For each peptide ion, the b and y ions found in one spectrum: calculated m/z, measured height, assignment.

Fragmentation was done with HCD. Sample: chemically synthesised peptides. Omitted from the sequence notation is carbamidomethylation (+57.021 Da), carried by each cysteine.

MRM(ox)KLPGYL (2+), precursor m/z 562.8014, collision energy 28
132.102 5 y1
288.149 7 b2
295.165 24 y2
338.685 2 b5^2+
352.187 3 y3
387.212 9 b6^2+
415.722 8 b7^2+
435.184 2 b3
449.239 94 y4
497.254 100 b8^2+
676.363 87 b5
773.416 3 b6
830.438 11 b7
837.454 3 y7
993.501 5 b8

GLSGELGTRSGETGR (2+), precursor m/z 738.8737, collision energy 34
171.113 27 b2
175.119 47 y1
232.140 6 y2
258.145 15 b3
315.166 4 b4
333.188 88 y3
381.696 4 y7^2+
432.220 4 y8^2+
444.209 16 b5
460.731 6 y9^2+
517.273 100 y10^2+
519.252 22 y5
557.293 5 b6
606.284 42 y6
610.305 12 y12^2+
614.314 4 b7
653.821 19 y13^2+
710.363 5 y14^2+
715.362 5 b8
871.463 15 b9
1015.517 5 b11
1144.559 50 b12
1245.607 5 b13
1302.628 21 b14

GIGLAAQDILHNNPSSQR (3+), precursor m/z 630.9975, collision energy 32
171.113 41 b2
175.119 7 y1
228.134 45 b3
287.651 2 y5^2+
303.178 3 y2
341.218 6 b4
390.210 4 y3
412.255 3 b5
470.223 17 y8^2+
477.242 3 y4
483.293 1 b6
526.765 8 y9^2+
574.294 31 y5
583.307 11 y10^2+
640.821 16 y11^2+
688.337 16 y6
704.850 17 y12^2+
726.378 1 b8
740.369 57 y13^2+
775.887 100 y14^2+
802.380 33 y7
832.429 8 y15^2+
860.940 65 y16^2+
939.439 39 y8
1052.523 21 y9
1165.607 5 y10
1280.634 6 y11
1408.693 2 y12
1479.730 1 y13

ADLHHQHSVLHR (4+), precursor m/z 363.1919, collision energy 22
156.593 2 y2^2+
175.119 11 y1
187.071 9 b2
213.135 2 y3^2+
250.145 1 y6^3+
262.669 1 y4^2+
287.640 1 b5^2+
292.831 1 y7^3+
306.185 6 y5^2+
312.178 19 y2
338.518 5 y8^3+
374.714 8 y6^2+
384.204 39 y9^3+
420.199 4 b7^2+
421.899 49 y10^3+
425.262 21 y3
437.214 1 b4
438.744 4 y7^2+
460.241 100 y11^3+
463.715 11 b8^2+
507.273 27 y8^2+
513.249 4 b9^2+
524.330 9 y4
574.273 2 b5
575.802 12 y9^2+
611.362 14 y5
702.332 1 b6
748.421 3 y6
876.480 2 y7

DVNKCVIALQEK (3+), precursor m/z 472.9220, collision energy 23
147.113 21 y1
215.103 9 b2
259.153 2 y4^2+
276.155 3 y2
294.671 3 y5^2+
309.139 5 b5^2+
351.213 10 y6^2+
358.673 11 b6^2+
404.214 7 y3
415.215 8 b7^2+
450.734 4 b8^2+
457.241 7 b4
517.298 26 y4
588.335 100 y5
601.832 31 y10^2+
617.271 18 b5
701.419 24 y6
716.340 53 b6
829.424 3 b7
960.518 3 y8

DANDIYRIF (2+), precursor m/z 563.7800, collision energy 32
166.086 22 y1
187.071 24 b2
279.170 6 y2
301.114 9 b3
416.141 21 b4
424.698 1 b7^2+
435.271 21 y3
529.225 2 b5
598.335 100 y4
711.419 46 y5
826.446 44 y6
848.390 15 b7
940.489 35 y7
961.474 4 b8